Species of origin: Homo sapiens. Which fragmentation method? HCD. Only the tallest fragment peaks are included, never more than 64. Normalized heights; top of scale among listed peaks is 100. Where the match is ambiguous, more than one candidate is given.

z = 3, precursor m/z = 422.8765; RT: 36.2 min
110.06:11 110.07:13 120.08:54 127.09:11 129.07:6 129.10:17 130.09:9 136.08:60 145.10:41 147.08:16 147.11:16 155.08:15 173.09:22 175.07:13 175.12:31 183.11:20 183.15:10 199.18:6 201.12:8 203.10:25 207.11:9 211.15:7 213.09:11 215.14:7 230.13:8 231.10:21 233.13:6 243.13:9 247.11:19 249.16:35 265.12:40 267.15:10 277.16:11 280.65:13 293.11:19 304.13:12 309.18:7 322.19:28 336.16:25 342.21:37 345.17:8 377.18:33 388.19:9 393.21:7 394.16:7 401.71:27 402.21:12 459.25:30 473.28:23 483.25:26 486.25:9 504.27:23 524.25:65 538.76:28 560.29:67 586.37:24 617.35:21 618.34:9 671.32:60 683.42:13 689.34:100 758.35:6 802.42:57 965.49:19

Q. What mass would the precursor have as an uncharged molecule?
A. Result 1265.608 Da; calc: (m/z − 1.00728) × 3.

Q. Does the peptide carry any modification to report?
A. No modification to report.

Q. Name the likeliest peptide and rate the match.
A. ATEYLETHFR
Est. probability: 99%
Close rivals: none found

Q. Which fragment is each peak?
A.
110.07	imm. H
120.08	imm. F
136.08	imm. Y
145.10	a2
155.08	b2-H2O
173.09	b2
175.12	y1
203.10	TE-CO internal
213.09	TE-H2O internal
215.14	LE-CO internal
230.13	y3++
231.10	TE internal
243.13	LE internal
249.16	YL-CO internal
265.12	EY-CO internal
277.16	YL internal
280.65	y4++
293.11	EY internal
322.19	y2
336.16	y5-H2O++
345.17	y5++
394.16	TEY internal
401.71	y6++
459.25	y3
483.25	y7++
538.76	y8-H2O++
560.29	y4
689.34	y5
802.42	y6
965.49	y7

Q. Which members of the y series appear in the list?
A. y1, y2, y3, y4, y5, y6 and y7.

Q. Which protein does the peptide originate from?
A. Gigaxonin (GAN, Q9H2C0), residues 153 to 162.